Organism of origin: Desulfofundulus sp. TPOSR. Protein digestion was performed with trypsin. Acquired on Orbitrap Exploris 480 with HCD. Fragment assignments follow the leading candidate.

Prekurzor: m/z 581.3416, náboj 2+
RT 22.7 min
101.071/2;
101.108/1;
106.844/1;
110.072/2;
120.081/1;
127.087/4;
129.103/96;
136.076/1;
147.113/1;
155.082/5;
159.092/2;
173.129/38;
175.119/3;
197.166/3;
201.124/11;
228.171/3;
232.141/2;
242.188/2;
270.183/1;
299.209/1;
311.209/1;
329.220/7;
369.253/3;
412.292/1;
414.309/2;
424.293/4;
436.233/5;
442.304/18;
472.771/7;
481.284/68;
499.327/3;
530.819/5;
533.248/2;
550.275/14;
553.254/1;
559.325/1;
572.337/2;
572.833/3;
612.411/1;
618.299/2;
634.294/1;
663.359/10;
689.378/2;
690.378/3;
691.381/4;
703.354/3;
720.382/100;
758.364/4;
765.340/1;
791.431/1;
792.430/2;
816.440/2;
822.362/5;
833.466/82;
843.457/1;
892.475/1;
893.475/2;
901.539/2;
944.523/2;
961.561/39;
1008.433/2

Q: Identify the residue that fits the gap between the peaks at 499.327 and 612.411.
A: The residue matching the gap of 113.084 is leucine or isoleucine (L/I), residue mass 113.084.

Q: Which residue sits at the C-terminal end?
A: Arginine, symbol R.

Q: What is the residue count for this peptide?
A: Residue count: 11.

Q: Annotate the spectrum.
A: 101.108 -> Imm-K, 120.081 -> Imm-F, 173.129 -> a2, 175.119 -> y1, 201.124 -> b2, 228.171 -> internal-VK, 232.141 -> y2, 242.188 -> internal-KI, 299.209 -> internal-KIG, 311.209 -> b3-H2O, 329.220 -> b3, 412.292 -> internal-KIGI, 414.309 -> a4, 424.293 -> b4-H2O, 436.233 -> y4, 442.304 -> b4, 472.771 -> y9-NH3++, 481.284 -> y9++, 499.327 -> b5, 530.819 -> y10++, 533.248 -> y5-NH3, 550.275 -> y5, 572.337 -> prec-H2O++, 572.833 -> prec-NH3++, 612.411 -> b6, 663.359 -> y6, 703.354 -> y7-NH3, 720.382 -> y7, 816.440 -> y8-NH3, 833.466 -> y8, 961.561 -> y9

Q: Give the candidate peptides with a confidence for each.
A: TVKIGINGFGR - secure

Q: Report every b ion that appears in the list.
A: b2, b3, b4, b5 and b6.